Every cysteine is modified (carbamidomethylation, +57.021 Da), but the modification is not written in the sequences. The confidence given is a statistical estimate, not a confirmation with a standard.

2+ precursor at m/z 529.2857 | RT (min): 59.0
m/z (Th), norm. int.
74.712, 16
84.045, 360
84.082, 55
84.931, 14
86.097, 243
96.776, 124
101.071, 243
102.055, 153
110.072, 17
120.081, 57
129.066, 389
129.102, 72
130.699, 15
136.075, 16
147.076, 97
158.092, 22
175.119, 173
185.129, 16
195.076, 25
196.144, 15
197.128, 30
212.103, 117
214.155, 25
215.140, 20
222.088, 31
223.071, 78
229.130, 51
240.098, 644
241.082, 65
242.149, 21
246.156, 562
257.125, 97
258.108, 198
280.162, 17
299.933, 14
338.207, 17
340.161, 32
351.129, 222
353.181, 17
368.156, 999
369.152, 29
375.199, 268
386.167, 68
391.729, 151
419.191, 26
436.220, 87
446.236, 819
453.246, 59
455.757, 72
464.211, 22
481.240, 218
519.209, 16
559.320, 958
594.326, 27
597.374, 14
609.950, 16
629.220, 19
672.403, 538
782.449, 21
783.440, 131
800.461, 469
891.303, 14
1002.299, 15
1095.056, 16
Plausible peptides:
1) EQQLLAEAR | 99%
Formula: C44H76N14O16
Explained intensity: 81%
Cleavages seen: 7 of 8
Protein match: Biopolymer transport protein ExbB (exbB, P0ABU8)
Residues: 58-66
Species: Escherichia coli
Neutral mass: 1056.557 Da
Order taken from the database: E1-Q2
Ions assigned: b3-H2O at 368.156; y5 at 559.320; y4 at 446.236; b2-H2O at 240.098; y2 at 246.156; y6 at 672.403; y7 at 800.461; imm E-H2O at 84.045; y3 at 375.199; imm Q at 101.071; imm L/I at 86.097; b4-H2O at 481.240; b2 at 258.108; y1 at 175.119; a1 at 102.055; y7-H2O²⁺ at 391.729; y7-NH3 at 783.440; int(QQ) at 257.125; y8-H2O²⁺ at 455.757; b3 at 386.167; b2-NH3 at 241.082; y2-NH3 at 229.130; b5-H2O at 594.326; int(QL-CO) at 214.155; y1-NH3 at 158.092; y7-H2O at 782.449; int(QL) at 242.149; y5²⁺ at 280.162; int(LA) at 185.129

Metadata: The study's record names Escherichia coli and Bacillus subtilis subsp. subtilis 6051-HGW. Sample details: strain: K12; material: cells; medium: M9 minimal medium with glucose; treatment: glucose-2-13C labeling; dose: 0% 13C2 glucose (natural abundance). Proteins were cut into peptides with trypsin. Fragmentation was carried out by HCD, with Q Exactive Plus as the instrument.